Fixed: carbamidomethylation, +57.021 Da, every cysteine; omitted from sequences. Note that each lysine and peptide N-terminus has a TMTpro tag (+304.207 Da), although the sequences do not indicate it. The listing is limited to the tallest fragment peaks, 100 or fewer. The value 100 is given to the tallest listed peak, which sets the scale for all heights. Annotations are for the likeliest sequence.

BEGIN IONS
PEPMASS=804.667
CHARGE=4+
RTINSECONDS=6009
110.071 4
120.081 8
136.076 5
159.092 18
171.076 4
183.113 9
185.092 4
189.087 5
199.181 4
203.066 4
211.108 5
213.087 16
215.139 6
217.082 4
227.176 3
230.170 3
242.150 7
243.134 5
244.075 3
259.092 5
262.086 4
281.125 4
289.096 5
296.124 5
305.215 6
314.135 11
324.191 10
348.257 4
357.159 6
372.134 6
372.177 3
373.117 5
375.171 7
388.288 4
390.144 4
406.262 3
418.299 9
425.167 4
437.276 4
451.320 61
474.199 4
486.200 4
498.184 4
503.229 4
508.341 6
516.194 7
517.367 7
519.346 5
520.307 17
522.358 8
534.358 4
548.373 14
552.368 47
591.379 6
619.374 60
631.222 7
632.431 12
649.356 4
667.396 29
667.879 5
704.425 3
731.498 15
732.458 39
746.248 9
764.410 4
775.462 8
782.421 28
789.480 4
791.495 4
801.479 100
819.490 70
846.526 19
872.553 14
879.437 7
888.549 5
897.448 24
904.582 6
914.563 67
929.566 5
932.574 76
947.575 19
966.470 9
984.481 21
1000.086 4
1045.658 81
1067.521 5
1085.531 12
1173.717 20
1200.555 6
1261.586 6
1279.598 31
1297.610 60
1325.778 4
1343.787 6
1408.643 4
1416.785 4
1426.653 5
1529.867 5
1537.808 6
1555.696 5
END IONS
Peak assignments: 801.479 b6-H2O | 1045.658 b8 | 932.574 b7 | 819.490 b6 | 914.563 b7-H2O | 451.320 y1 | 619.374 b4 | 1297.610 y9 | 552.368 y2 | 732.458 b5 | 1279.598 y9-H2O | 667.396 y3 | 782.421 y4 | 897.448 y5 | 984.481 y6 | 1173.717 b9 | 520.307 b3 | 213.087 int PD | 1085.531 y7 | 314.135 int PDT | 966.470 y6-H2O | 375.171 int CTL | 516.194 int PDTSD | 631.222 int PDTSDD | 242.150 int IQ | 879.437 y5-H2O | 357.159 int CTL-H2O | 305.215 tag ion | 1200.555 y8 | 591.379 a4 | 215.139 int TL | 904.582 a7 | 372.134 int QCT-H2O | 289.096 int QC | 296.124 int PDT-H2O | 243.134 int IE | 189.087 int TS | 1426.653 y10 | 1529.867 b12-H2O | 259.092 int EE | 1067.521 y7-H2O | 1555.696 y11 | 764.410 y4-H2O | 1416.785 b11-H2O | 199.181 int LI-CO | 534.358 y2-H2O | 1408.643 y10-H2O | 203.066 int SD | 262.086 int CT | 503.229 int IQCT | 217.082 int DT | 185.092 int PD-CO | 171.076 int TS-H2O | 390.144 int QCT | 791.495 a6 | 406.262 b1 | 372.177 int IEE | 227.176 int LI | 244.075 int CT-H2O
Leading candidate: TGGVLSLIQCTLIEEPDTSDDDTK (99%)
PTMs: only the fixed ones
Neutral mass: 3214.639 Da
Residues the ladder does not order: C10-I13

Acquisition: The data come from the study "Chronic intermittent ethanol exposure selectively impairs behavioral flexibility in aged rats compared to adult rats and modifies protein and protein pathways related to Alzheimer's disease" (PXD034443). The sample was prepared from Rattus norvegicus. The digest was prepared with trypsin. These spectra were measured on Q Exactive HF.